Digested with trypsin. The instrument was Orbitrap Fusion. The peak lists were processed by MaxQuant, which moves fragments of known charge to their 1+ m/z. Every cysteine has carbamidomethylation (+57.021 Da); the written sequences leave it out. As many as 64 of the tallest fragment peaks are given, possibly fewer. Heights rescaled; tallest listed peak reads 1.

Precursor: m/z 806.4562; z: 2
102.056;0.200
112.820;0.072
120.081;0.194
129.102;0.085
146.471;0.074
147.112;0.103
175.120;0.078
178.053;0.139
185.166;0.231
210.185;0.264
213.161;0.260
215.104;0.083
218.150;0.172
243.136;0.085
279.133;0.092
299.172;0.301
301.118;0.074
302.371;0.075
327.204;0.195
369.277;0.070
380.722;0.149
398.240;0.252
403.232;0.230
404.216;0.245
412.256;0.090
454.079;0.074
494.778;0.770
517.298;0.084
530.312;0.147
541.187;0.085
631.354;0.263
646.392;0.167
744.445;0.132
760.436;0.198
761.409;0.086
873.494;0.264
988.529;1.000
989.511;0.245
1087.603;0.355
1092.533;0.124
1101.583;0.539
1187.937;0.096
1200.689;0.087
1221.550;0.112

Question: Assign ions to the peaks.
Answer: 175.120 y1+, 530.312 y5+, 631.354 y6+, 744.445 y7+, 873.494 y8+, 1101.583 y10+, 213.161 b2+, 327.204 b3+, 398.240 b4+, 185.166 a2+, 299.172 internal LNA, 412.256 internal LNAL, 102.056 immonium E

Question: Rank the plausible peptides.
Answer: VLNALLDEITGALNR, probability 0.99

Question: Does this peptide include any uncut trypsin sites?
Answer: None present.

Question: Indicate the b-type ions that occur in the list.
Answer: b2, b3 and b4.

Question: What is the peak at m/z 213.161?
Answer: m/z 213.161 represents b2+, namely the first 2 residues (VL), charge 1+.

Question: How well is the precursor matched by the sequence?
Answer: From the calculated m/z, 806.4569, an error of -0.8 ppm follows.